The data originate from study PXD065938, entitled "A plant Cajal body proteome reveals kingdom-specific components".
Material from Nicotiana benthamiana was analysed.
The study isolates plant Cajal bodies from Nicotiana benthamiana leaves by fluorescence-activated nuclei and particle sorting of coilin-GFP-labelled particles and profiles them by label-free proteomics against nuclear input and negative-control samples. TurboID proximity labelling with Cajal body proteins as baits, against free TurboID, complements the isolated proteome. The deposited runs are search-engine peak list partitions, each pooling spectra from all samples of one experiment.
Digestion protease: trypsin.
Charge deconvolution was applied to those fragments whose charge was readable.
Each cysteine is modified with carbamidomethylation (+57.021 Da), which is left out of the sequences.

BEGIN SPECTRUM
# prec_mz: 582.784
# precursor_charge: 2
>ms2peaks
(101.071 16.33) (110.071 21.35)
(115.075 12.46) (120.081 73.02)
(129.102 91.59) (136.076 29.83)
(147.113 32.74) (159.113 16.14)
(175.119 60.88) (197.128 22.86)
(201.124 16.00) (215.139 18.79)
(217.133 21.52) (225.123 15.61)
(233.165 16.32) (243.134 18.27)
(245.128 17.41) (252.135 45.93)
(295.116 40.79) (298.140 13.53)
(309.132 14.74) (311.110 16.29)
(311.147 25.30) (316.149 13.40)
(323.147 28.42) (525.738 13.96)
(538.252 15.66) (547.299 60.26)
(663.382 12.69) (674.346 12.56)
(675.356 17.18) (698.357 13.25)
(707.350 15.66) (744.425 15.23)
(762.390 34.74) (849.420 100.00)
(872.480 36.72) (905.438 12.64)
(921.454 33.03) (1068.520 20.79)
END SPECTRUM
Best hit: [+42.0106]-SSVSSQPQFR
Estimated confidence: secure, 99%
Modified residues: acetylation on the N-terminus; Theoretical neutral mass: 1163.5571 Da; Share of listed intensity explained: 35%; Bond coverage: 5 of 9; Neutral mass: 1163.553 Da
Matched peaks:
  101.071 imm. Q
  120.081 imm. F
  175.119 y(1)
  298.140 b(3)-H2O
  316.149 b(3)
  547.299 y(4)
  675.356 y(5)
  762.390 y(6)
  849.420 y(7)